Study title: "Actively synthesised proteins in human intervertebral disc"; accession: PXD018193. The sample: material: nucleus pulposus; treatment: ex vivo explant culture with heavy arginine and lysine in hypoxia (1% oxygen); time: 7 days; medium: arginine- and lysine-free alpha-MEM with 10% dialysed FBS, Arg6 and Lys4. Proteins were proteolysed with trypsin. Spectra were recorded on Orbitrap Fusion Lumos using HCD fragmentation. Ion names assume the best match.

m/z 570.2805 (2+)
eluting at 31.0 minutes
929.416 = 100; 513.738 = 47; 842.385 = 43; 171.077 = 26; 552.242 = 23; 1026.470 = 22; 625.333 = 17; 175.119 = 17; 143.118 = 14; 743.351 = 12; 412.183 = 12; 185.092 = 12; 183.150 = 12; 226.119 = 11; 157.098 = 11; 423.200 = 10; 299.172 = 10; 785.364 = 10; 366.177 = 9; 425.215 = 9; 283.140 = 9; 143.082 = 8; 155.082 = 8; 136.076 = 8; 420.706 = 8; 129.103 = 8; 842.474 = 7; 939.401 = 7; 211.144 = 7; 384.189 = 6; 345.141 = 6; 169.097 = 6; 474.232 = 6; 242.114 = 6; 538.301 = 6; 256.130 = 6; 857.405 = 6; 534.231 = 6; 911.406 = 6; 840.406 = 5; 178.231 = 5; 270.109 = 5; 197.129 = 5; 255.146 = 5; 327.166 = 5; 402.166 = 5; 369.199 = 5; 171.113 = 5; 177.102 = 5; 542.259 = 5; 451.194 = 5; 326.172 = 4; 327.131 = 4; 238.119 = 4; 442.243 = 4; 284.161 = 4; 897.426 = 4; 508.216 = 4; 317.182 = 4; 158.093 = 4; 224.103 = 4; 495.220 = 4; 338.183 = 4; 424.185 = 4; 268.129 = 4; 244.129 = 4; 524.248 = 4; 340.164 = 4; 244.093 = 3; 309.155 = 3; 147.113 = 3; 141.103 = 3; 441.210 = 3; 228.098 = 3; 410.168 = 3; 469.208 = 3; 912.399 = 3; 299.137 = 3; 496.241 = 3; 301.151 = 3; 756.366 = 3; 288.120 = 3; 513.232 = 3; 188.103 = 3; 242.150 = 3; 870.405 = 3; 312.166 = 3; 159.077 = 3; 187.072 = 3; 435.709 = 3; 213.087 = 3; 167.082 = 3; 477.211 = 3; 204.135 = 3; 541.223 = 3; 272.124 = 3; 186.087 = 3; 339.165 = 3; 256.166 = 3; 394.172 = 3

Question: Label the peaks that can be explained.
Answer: 136.076 [immonium Y]; 157.098 [int. PS-CO]; 158.093 [y1-NH3]; 167.082 [int. PS-H2O]; 175.119 [y1]; 183.150 [a2]; 185.092 [int. PS]; 211.144 [b2]; 224.103 [int. PSG-H2O]; 242.114 [int. PSG]; 338.183 [y2]; 425.215 [y3]; 513.738 [y9²⁺]; 538.301 [y4]; 625.333 [y5]; 785.364 [y6]; 842.385 [y7]; 911.406 [y8-H2O]; 912.399 [y8-NH3]; 929.416 [y8]; 1026.470 [y9]

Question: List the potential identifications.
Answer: LPSGC[Carbamidomethyl]SLSYR
ID confidence: 99%
Not ruled out: -